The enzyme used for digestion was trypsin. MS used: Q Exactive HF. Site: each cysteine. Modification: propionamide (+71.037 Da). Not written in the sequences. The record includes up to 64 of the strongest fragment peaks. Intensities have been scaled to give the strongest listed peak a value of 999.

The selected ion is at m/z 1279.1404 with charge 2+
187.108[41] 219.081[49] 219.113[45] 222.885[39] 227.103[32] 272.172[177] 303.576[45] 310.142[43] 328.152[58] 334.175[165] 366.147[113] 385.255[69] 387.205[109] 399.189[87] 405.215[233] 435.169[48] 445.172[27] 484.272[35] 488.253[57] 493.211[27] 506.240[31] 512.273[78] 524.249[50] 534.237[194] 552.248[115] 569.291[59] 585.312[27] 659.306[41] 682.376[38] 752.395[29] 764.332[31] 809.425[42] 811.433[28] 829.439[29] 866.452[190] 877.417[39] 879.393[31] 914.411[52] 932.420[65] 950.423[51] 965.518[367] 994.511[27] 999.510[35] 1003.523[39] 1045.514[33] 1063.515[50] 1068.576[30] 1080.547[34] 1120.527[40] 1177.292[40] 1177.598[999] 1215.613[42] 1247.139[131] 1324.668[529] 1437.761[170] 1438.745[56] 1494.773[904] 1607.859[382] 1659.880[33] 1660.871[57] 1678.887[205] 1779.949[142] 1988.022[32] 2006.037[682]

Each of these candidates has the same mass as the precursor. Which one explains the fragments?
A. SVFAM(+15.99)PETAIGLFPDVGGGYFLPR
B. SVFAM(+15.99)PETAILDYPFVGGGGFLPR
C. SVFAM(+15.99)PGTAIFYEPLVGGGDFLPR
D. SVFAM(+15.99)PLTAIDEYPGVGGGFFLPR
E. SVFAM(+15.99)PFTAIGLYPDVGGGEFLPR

A

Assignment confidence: confident
Annotation: 1177.598 [y11] | 1494.773 [y14] | 2006.037 [y19] | 1324.668 [y12] | 1607.859 [y15] | 965.518 [y9] | 405.215 [b4] | 1678.887 [y16] | 534.237 [b5-H2O] | 866.452 [y8] | 272.172 [y2] | 1437.761 [y13] | 334.175 [b3] | 1779.949 [y17] | 1247.139 [p-CH4SO²⁺] | 552.248 [b5] | 366.147 [internal FAM(+15.99)] | 387.205 [b4-H2O] | 399.189 [internal PETA] | 512.273 [internal PETAI] | 385.255 [y3] | 932.420 [b9-H2O] | 569.291 [internal PETAIG] | 328.152 [internal PET] | 1660.871 [y16-H2O] | 488.253 [b5-CH4SO] | 950.423 [b9] | 1063.515 [b10] | 219.081 [internal AM(+15.99)] | 219.113 [internal FA] | 310.142 [internal PET-H2O] | 809.425 [y7] | 1215.613 [b12-H2O] | 187.108 [b2] | 1120.527 [b11] | 1003.523 [y19²⁺] | 999.510 [b10-CH4SO] | 1080.547 [y10] | 1988.022 [y19-H2O] | 227.103 [internal PE] | 879.393 [b8] | 445.172 [internal AM(+15.99)PE] | 994.511 [y19-H2O²⁺]